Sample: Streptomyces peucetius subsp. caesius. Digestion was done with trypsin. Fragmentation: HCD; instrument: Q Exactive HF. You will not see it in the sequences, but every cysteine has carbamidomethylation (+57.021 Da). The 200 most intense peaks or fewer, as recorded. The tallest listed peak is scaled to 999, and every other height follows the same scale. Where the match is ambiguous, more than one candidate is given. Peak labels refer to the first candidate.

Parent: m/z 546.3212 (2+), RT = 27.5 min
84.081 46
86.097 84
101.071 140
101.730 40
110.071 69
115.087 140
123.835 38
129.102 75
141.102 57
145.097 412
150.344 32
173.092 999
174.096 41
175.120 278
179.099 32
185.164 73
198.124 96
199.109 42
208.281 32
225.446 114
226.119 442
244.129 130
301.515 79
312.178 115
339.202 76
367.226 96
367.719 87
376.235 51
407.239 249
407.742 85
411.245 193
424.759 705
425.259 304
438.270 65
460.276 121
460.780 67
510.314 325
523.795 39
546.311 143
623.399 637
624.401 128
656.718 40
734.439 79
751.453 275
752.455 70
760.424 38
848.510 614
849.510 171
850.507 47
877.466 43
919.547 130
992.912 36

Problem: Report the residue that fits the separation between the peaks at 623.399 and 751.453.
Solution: The two peaks differ by 128.054; this matches glutamine (Q), residue mass 128.059.

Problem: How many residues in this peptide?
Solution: A total of 10 residues.

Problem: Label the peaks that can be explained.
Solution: 175.120 y1 +R, 312.178 y2 +H, 411.245 y3 +V, 510.314 y4 +V, 623.399 y5 +L, 751.453 y6 +Q, 376.235 y6++, 848.510 y7 +P, 424.759 y7++, 919.547 y8 +A, 460.276 y8++, 173.092 b2 +TA, 244.129 b3 +A, 367.719 y6-NH3++, 226.119 b3-H2O, 145.097 a2, 339.202 internal PQL, 438.270 internal PQLV, 86.097 immonium L/I, 101.071 immonium Q, 110.071 immonium H, 174.096 b2 13C, 425.259 y7++ 13C, 460.780 y8++ 13C, 624.401 y5 13C, 752.455 y6 13C, 849.510 y7 13C, 850.507 y7 13C2

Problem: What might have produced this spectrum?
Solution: TAAPQLVVHR
ID confidence: 0.99
Not ruled out: none

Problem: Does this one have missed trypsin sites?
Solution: Count: 0.